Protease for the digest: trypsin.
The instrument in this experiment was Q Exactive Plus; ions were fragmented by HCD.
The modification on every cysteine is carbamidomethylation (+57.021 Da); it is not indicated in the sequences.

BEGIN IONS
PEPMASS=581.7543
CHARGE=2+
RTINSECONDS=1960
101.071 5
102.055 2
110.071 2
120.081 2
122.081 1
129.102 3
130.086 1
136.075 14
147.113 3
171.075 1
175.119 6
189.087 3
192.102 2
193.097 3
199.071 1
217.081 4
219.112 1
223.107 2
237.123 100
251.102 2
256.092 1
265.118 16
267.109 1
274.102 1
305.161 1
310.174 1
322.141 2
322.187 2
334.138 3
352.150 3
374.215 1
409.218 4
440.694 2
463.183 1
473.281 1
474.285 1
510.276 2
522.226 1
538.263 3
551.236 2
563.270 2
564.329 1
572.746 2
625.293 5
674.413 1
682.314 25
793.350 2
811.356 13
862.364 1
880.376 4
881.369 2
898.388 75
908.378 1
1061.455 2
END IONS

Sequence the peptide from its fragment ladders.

The neutral mass is 1161.494 Da for the 2+ precursor at m/z 581.7543.

y ladder from the C-terminus, baseline water + proton = 19.018:
y1 175.119: +156.101 = R
y2 322.187: +147.068 = F
y3 409.218: +87.031 = S
y4 538.263: +129.045 = E
y5 625.293: +87.030 = S
y6 682.314: +57.021 = G
y7 811.356: +129.042 = E
y8 898.388: +87.032 = S
y9 1061.455: +163.067 = Y
From the final y ion to the full peptide (MH+): 101.05 = T

The b ladder begins at 1.007 (a proton) and is read from the N-terminus:
b2 265.118: +264.111 = maybe T + Y; order not shown
b3 352.150: +87.032 = S

The matched peptide reads TYSEGSESFR and has a calculated mass of 1161.494 Da.

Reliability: very high, 99%
Peak assignments: {"E immonium": 102.055, "F immonium": 120.081, "Y immonium": 136.075, "y1+": 175.119, "SE-CO internal": 189.087, "SE-H2O internal": 199.071, "SE internal": 217.081, "YS-CO internal": 223.107, "a2+": 237.123, "YS internal": 251.102, "SEG-H2O internal": 256.092, "b2+": 265.118, "SEG internal": 274.102, "y2-NH3+": 305.161, "y2+": 322.187, "b3-H2O+": 334.138, "b3+": 352.150, "y3+": 409.218, "y8-H2O++": 440.694, "b4-H2O+": 463.183, "y9-H2O++": 522.226, "y4+": 538.263, "precursor-H2O++": 572.746, "y5+": 625.293, "y6+": 682.314, "y7-H2O+": 793.350, "y7+": 811.356, "y8-H2O+": 880.376, "y8-NH3+": 881.369, "y8+": 898.388, "y9+": 1061.455}